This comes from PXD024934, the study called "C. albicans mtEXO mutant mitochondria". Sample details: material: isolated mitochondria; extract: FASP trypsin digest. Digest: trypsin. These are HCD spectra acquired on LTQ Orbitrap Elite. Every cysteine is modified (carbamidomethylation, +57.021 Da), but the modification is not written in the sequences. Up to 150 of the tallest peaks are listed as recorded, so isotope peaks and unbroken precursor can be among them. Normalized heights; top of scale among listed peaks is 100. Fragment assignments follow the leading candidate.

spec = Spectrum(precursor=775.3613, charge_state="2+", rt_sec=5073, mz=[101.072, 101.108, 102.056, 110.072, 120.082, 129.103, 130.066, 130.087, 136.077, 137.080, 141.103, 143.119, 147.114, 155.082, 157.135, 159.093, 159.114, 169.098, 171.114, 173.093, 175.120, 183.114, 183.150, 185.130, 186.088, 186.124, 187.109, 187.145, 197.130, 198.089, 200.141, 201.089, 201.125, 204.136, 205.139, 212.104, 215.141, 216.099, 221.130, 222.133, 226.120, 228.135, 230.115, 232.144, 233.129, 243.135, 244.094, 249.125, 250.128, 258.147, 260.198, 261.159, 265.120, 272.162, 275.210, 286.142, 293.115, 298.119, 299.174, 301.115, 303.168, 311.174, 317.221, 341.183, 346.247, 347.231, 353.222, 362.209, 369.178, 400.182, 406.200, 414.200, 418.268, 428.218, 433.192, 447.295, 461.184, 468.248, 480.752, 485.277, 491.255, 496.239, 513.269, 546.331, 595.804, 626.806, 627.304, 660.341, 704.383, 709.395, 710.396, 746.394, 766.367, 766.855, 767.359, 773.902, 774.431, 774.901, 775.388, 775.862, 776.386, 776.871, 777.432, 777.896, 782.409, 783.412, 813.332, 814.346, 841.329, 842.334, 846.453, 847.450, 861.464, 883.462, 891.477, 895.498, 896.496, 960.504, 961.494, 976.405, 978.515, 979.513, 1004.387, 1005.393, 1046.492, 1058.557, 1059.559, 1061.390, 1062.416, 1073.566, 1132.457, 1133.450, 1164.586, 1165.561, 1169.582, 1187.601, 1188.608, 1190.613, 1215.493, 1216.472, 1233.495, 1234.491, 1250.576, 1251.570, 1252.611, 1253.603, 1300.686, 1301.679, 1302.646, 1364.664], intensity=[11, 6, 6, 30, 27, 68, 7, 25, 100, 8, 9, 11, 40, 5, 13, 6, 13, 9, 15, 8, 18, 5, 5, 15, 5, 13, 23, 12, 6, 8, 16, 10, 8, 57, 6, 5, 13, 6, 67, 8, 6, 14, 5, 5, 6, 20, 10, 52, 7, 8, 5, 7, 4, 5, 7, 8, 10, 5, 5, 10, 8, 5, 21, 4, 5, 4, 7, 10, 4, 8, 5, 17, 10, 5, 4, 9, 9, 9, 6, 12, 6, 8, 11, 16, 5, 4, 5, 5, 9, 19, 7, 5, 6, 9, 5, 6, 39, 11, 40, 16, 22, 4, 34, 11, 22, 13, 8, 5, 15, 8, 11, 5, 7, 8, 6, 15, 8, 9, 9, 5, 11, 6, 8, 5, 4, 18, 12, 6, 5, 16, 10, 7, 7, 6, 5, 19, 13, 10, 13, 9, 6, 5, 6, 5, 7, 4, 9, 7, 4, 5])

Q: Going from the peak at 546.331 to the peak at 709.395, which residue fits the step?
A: The gap is 163.064, which matches tyrosine (Y), residue mass 163.063.

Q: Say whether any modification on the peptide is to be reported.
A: Yes, the peptide is modified: cyclisation to pyroglutamate on the N-terminus.

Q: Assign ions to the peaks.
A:
mz,ion
147.114,y1 +K
204.136,y2 +G
317.221,y3 +L
418.268,y4 +T
546.331,y6 +GA
709.395,y7 +Y
846.453,y8 +H
960.504,y9 +N
480.752,y9++
1252.611,y11 +YE
626.806,y11++
298.119,b2 +(pyro)-QW
461.184,b3 +Y
841.329,b6 +ENH
1004.387,b7 +Y
1132.457,b9 +GA
1233.495,b10 +T
129.103,y1-H2O
130.087,y1-NH3
186.124,y2-H2O
187.109,y2-NH3
1215.493,b10-H2O
1216.472,b10-NH3
433.192,a3
813.332,a6
976.405,a7
766.367,precursor-H2O++
766.855,precursor-NH3++
212.104,internal GAT-H2O
230.115,internal GAT
272.162,internal TLG
101.072,immonium Q
101.108,immonium K
102.056,immonium E
110.072,immonium H
136.077,immonium Y
159.093,immonium W
137.080,immonium Y isotope
205.139,y2 isotope
627.304,y11++ isotope
710.396,y7 isotope
767.359,precursor-NH3++ isotope
842.334,b6 isotope
847.450,y8 isotope
1005.393,b7 isotope
1234.491,b10 isotope

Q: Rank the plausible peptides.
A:
1. (pyro)-QWYENHYGATLGK: very high, 99%

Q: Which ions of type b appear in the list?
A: b2, b3, b6, b7, b9 and b10.

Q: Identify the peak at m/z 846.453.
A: m/z 846.453 is due to y8, that is, the last 8 residues (HYGATLGK), charge 1+.

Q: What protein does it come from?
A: Small ribosomal subunit protein eS8 (RPS8A, Q59T44), residues 111 to 123.